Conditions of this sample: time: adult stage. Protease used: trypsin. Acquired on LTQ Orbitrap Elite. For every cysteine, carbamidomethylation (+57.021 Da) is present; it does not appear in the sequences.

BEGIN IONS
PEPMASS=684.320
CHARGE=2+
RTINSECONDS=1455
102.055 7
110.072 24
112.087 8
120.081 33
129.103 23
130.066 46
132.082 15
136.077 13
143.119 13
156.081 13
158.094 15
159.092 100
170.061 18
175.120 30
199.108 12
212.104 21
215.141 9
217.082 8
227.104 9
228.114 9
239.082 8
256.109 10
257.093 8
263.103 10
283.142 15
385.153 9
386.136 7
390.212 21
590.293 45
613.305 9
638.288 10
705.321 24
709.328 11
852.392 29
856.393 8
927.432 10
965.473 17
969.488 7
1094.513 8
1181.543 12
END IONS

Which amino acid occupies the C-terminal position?
Arginine [R].

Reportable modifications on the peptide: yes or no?
The answer is no.

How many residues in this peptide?
It has 12 residues.

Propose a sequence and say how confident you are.
WSELFDAEGTGR (confident, 99%)

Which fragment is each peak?
102.06 = immonium E | 112.09 = immonium R-NH3 | 120.08 = immonium F | 158.09 = y1-NH3 | 159.09 = immonium W | 175.12 = y1 | 217.08 = SE internal | 256.11 = b2-H2O | 263.10 = FD internal | 385.15 = b3-H2O | 390.21 = y4 | 590.29 = y6 | 705.32 = y7 | 852.39 = y8 | 965.47 = y9 | 1094.51 = y10 | 1181.54 = y11

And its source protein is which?
Tegument antigen (CLF_103889, H2KQG7, Clonorchis sinensis), residues 41 to 52; it is shared, with other genes numbering 1.